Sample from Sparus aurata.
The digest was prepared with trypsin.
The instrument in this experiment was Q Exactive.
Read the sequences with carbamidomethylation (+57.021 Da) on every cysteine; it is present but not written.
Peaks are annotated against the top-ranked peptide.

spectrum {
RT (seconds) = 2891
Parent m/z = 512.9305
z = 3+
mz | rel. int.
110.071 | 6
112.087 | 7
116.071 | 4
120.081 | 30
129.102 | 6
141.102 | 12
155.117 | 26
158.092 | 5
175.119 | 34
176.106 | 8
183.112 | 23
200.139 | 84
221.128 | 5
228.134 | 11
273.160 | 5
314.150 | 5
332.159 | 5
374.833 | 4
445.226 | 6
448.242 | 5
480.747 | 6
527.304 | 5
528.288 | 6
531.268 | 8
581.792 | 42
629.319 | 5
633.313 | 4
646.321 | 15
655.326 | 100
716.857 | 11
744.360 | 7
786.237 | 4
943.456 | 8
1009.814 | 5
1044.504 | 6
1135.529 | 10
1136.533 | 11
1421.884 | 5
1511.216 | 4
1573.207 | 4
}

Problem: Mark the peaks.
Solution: {"175.119": "y(1)", "273.160": "y(4)²⁺", "445.226": "y(7)²⁺", "480.747": "y(8)²⁺", "531.268": "y(9)²⁺", "581.792": "y(10)²⁺", "655.326": "y(11)²⁺", "228.134": "b(2)", "158.092": "y(1)-NH3", "527.304": "y(4)-H2O", "528.288": "y(4)-NH3", "744.360": "y(6)-NH3", "943.456": "y(8)-NH3", "1044.504": "y(9)-NH3", "646.321": "y(11)-H2O²⁺", "200.139": "a(2)", "112.087": "immonium R-NH3", "120.081": "immonium F"}

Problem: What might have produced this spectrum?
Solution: NIFTTAQSERVDR (prob. 0.99)

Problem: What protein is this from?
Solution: Sulfotransferase (LOC115575714, A0A671Z0V4), residues 271 to 283.

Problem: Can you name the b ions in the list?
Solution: b2.